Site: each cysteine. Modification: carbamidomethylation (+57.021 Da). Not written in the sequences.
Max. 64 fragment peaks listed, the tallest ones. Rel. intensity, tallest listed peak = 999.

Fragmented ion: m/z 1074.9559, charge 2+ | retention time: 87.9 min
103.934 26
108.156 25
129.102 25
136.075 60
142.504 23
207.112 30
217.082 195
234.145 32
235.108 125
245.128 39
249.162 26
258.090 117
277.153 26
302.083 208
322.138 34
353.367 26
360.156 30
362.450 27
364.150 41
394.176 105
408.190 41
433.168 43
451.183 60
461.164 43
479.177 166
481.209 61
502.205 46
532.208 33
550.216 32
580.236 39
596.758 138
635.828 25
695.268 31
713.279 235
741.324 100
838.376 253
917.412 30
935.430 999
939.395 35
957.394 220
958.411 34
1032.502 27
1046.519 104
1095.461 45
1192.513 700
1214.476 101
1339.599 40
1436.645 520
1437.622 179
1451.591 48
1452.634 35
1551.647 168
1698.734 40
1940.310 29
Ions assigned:
mz,ion
234.145,y2 +SK
394.176,y3 +C
481.209,y4 +S
741.324,y6 +PY
838.376,y7 +P
935.430,y8 +P
1095.461,y9 +C
1192.513,y10 +P
596.758,y10++
1436.645,y12 +PF
1698.734,y14 +FD
235.108,b2 +YA
322.138,b3 +S
451.183,b4 +E
713.279,b6 +FD
957.394,b8 +PF
1214.476,b10 +PC
129.102,y1-H2O
917.412,y8-H2O
433.168,b4-H2O
580.236,b5-H2O
695.268,b6-H2O
939.395,b8-H2O
207.112,a2
217.082,int SE
245.128,int PF
258.090,int PC
360.156,int FDP
364.150,int SEF
479.177,int SEFD
136.075,imm. Y
Leading candidate: YASEFDPFPCPPPYSCSK
Chance of being right: 0.99
Also possible: -
PTMs: only the fixed ones
Molecular formula: C98H133N21O30S2
Calculated monoisotopic mass: 2147.8969 Da
Share of listed intensity explained: 79%
Measured neutral mass: 2147.897 Da
Order not fixed by the main ion series: Y1-A2, F5-D6, P7-F8, P13-Y14, S17-K18

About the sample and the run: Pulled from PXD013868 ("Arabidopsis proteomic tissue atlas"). The sample analysed here came from Arabidopsis thaliana. Proteolysis was carried out with trypsin. Spectra from Q Exactive HF, fragmentation method HCD.